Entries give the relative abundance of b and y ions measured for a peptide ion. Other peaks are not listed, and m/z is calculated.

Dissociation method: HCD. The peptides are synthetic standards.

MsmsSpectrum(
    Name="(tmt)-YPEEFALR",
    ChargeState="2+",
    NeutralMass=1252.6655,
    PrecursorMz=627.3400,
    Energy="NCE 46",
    msms=[(175.119, 1.00, "y(1)"), (288.203, 0.09, "y(2)"), (359.240, 0.09, "y(3)"), (393.234, 0.75, "b(1)"), (490.286, 0.05, "b(2)"), (506.309, 0.30, "y(4)"), (619.329, 0.38, "b(3)"), (635.351, 0.19, "y(5)"), (748.371, 0.60, "b(4)"), (764.394, 0.08, "y(6)"), (861.446, 0.26, "y(7)"), (895.440, 0.13, "b(5)"), (966.477, 0.03, "b(6)")]
)

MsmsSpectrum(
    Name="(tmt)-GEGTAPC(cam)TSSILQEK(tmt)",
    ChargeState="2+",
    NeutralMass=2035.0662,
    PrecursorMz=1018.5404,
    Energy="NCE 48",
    msms=[(287.192, 0.49, "b(1)"), (376.276, 0.49, "y(1)"), (416.234, 0.70, "b(2)"), (473.256, 0.67, "b(3)"), (505.318, 0.21, "y(2)"), (574.303, 1.00, "b(4)"), (633.377, 0.12, "y(3)"), (645.341, 0.70, "b(5)"), (742.393, 0.03, "b(6)"), (746.461, 0.07, "y(4)"), (875.448, 0.02, "y(14)++"), (902.424, 0.05, "b(7)"), (1003.472, 0.03, "b(8)"), (1090.504, 0.03, "b(9)"), (1177.536, 0.02, "b(10)")]
)

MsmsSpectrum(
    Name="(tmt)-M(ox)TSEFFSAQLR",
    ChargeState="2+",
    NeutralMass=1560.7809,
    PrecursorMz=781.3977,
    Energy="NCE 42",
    msms=[(175.119, 1.00, "y(1)"), (288.203, 0.18, "y(2)"), (377.206, 0.06, "b(1)"), (416.262, 0.08, "y(3)"), (487.299, 0.21, "y(4)"), (574.331, 0.12, "y(5)"), (694.328, 0.12, "b(4)"), (721.399, 0.11, "y(6)"), (841.396, 0.13, "b(5)"), (868.468, 0.30, "y(7)"), (997.510, 0.14, "y(8)"), (1084.542, 0.63, "y(9)"), (1185.590, 0.17, "y(10)")]
)

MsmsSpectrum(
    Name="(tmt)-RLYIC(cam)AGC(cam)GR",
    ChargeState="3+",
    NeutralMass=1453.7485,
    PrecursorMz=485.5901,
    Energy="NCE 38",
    msms=[(175.119, 0.37, "y(1)"), (193.639, 0.32, "b(1)++"), (196.589, 0.02, "y(3)++"), (225.100, 0.03, "y(4)++"), (232.140, 0.13, "y(2)"), (250.181, 0.13, "b(2)++"), (260.618, 0.02, "y(5)++"), (331.713, 0.32, "b(3)++"), (340.634, 0.07, "y(6)++"), (386.271, 0.08, "b(1)"), (388.255, 0.13, "b(4)++"), (392.171, 0.12, "y(3)"), (449.193, 0.74, "y(4)"), (468.270, 0.44, "b(5)++"), (499.355, 0.02, "b(2)"), (503.789, 0.22, "b(6)++"), (520.230, 0.88, "y(5)"), (532.300, 0.44, "b(7)++"), (612.315, 0.15, "b(8)++"), (640.826, 0.11, "b(9)++"), (662.419, 0.09, "b(3)"), (680.260, 1.00, "y(6)"), (775.503, 0.05, "b(4)"), (793.344, 0.18, "y(7)"), (956.408, 0.09, "y(8)"), (1063.592, 0.03, "b(7)"), (1069.492, 0.05, "y(9)")]
)

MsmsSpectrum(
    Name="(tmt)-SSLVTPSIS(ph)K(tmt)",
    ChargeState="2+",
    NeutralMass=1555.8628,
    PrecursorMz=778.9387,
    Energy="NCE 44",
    msms=[(317.202, 0.43, "b(1)"), (404.234, 1.00, "b(2)"), (517.318, 0.86, "b(3)"), (616.387, 0.49, "b(4)"), (717.434, 0.17, "b(5)"), (901.519, 0.03, "b(7)")]
)

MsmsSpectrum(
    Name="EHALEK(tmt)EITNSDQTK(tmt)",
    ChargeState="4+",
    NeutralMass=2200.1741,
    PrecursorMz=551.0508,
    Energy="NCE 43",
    msms=[(226.119, 0.02, "b(4)++"), (239.165, 0.03, "y(2)++"), (267.109, 0.66, "b(2)"), (338.146, 0.39, "b(3)"), (376.276, 1.00, "y(1)"), (451.230, 0.07, "b(4)"), (469.269, 0.23, "b(6)++"), (477.323, 0.76, "y(2)"), (533.790, 0.29, "b(7)++"), (580.273, 0.04, "b(5)"), (590.332, 0.10, "b(8)++"), (605.382, 0.16, "y(3)"), (640.856, 0.03, "b(9)++"), (720.409, 0.04, "y(4)")]
)

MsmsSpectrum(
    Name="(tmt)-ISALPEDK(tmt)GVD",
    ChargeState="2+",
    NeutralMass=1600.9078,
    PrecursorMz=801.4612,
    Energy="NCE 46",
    msms=[(343.254, 0.55, "b(1)"), (430.286, 0.93, "b(2)"), (501.323, 1.00, "b(3)"), (614.407, 0.39, "b(4)"), (647.393, 0.41, "y(4)"), (685.408, 0.02, "b(9)++"), (762.419, 0.12, "y(5)"), (840.503, 0.04, "b(6)"), (891.462, 0.04, "y(6)"), (955.530, 0.09, "b(7)"), (988.515, 0.33, "y(7)"), (1101.599, 0.04, "y(8)"), (1259.668, 0.03, "y(10)")]
)

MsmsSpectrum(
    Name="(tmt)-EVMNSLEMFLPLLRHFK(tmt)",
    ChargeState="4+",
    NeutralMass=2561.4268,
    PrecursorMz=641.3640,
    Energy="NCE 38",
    msms=[(330.705, 0.02, "y(3)++"), (359.213, 0.14, "b(1)"), (376.276, 0.12, "y(1)"), (380.580, 0.06, "y(7)+++"), (408.756, 0.02, "y(4)++"), (458.281, 0.35, "b(2)"), (465.298, 0.05, "y(5)++"), (521.840, 0.07, "y(6)++"), (523.344, 0.11, "y(2)"), (570.366, 1.00, "y(7)++"), (589.322, 0.35, "b(3)"), (626.908, 0.30, "y(8)++"), (660.403, 0.15, "y(3)"), (700.442, 0.38, "y(9)++"), (703.365, 0.38, "b(4)"), (765.963, 0.31, "y(10)++"), (790.397, 0.51, "b(5)"), (816.504, 0.01, "y(4)"), (830.484, 0.27, "y(11)++"), (887.026, 0.02, "y(12)++"), (903.481, 0.10, "b(6)"), (929.588, 0.01, "y(5)"), (930.542, 0.01, "y(13)++"), (1032.523, 0.22, "b(7)"), (1042.672, 0.01, "y(6)"), (1139.725, 0.10, "y(7)"), (1163.564, 0.05, "b(8)"), (1252.809, 0.01, "y(8)")]
)

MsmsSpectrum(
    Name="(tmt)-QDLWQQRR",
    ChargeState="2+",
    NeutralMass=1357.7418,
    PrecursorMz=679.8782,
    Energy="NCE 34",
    msms=[(175.119, 1.00, "y(1)"), (331.220, 0.03, "y(2)"), (358.229, 0.21, "b(1)"), (387.212, 0.01, "y(5)++"), (443.754, 0.13, "y(6)++"), (459.279, 0.02, "y(3)"), (473.256, 0.90, "b(2)"), (501.267, 0.02, "y(7)++"), (586.340, 0.43, "b(3)"), (587.337, 0.10, "y(4)"), (592.822, 0.09, "b(7)++"), (772.419, 0.24, "b(4)"), (773.417, 0.08, "y(5)"), (886.501, 0.14, "y(6)"), (900.478, 0.21, "b(5)"), (1001.528, 0.04, "y(7)"), (1028.536, 0.16, "b(6)")]
)

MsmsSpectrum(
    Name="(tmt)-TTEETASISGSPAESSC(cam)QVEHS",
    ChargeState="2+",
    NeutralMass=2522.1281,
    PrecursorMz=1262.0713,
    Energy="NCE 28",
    msms=[(243.109, 0.65, "y(2)"), (331.218, 0.08, "b(1)"), (372.151, 0.36, "y(3)"), (471.220, 0.17, "y(4)"), (561.308, 0.19, "b(3)"), (599.278, 0.09, "y(5)"), (690.351, 0.24, "b(4)"), (759.309, 0.13, "y(6)"), (791.398, 0.18, "b(5)"), (846.341, 0.19, "y(7)"), (862.436, 0.40, "b(6)"), (933.373, 0.34, "y(8)"), (949.468, 0.33, "b(7)"), (1149.584, 0.30, "b(9)"), (1206.605, 0.19, "b(10)"), (1209.550, 1.00, "b(21)++"), (1230.505, 0.57, "y(11)"), (1293.637, 0.74, "b(11)"), (1317.538, 0.09, "y(12)"), (1374.559, 0.26, "y(13)"), (1461.591, 0.52, "y(14)"), (1574.675, 0.09, "y(15)"), (1590.770, 0.15, "b(14)")]
)

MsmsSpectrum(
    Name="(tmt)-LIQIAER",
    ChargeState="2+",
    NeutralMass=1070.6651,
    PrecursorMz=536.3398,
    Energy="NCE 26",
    msms=[(175.119, 1.00, "y(1)"), (304.162, 0.04, "y(2)"), (343.254, 0.41, "b(1)"), (375.199, 0.07, "y(3)"), (456.338, 0.26, "b(2)"), (488.283, 0.07, "y(4)")]
)

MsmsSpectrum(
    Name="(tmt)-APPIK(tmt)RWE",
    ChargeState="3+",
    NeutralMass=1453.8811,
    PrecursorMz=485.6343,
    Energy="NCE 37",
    msms=[(148.060, 0.04, "y(1)"), (301.207, 0.66, "b(1)"), (334.140, 0.05, "y(2)"), (398.260, 0.16, "b(2)"), (483.331, 0.24, "b(5)++"), (490.241, 0.03, "y(3)"), (529.321, 0.11, "y(6)++"), (577.848, 1.00, "y(7)++"), (608.397, 0.06, "b(4)"), (847.499, 0.02, "y(4)"), (960.583, 0.02, "y(5)"), (1057.636, 0.11, "y(6)"), (1154.688, 0.07, "y(7)")]
)